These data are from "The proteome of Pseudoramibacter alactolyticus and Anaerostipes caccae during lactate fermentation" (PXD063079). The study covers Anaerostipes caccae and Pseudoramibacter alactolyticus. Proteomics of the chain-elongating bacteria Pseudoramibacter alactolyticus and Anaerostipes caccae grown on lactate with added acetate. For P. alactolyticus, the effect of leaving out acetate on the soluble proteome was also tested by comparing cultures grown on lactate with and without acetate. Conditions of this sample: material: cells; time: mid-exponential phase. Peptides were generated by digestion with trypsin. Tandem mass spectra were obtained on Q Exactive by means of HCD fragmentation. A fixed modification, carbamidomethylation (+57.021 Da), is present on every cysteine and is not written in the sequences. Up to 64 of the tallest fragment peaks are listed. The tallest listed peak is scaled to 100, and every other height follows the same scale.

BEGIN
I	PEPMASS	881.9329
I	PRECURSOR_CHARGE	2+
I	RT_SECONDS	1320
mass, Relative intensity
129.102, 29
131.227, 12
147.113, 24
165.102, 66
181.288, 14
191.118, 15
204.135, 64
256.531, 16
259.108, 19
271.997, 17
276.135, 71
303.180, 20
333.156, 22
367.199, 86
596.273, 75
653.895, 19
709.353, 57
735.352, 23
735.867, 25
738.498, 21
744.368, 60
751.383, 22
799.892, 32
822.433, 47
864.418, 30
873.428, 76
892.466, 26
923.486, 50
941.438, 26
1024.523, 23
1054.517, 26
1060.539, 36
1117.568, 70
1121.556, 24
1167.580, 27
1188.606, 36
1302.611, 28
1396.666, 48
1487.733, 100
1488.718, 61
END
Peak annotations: {"y1": 147.113, "y2": 204.135, "y3": 367.199, "y5": 596.273, "y6": 709.353, "y7": 822.433, "y8": 923.486, "y9": 1060.539, "y10": 1117.568, "y11": 1188.606, "y15": 1487.733, "y15^2": 744.368, "b2": 276.135, "b3": 333.156, "b11": 1054.517, "b14": 1396.666, "y1-18": 129.102, "y16-17^2": 799.892, "b2-17": 259.108}
Proposed peptide: FQGGANAGHTIINDYGK
Assignment confidence: confident, 99%
Molecular formula: C77H115N23O25 | Theoretical neutral mass: 1761.8434 Da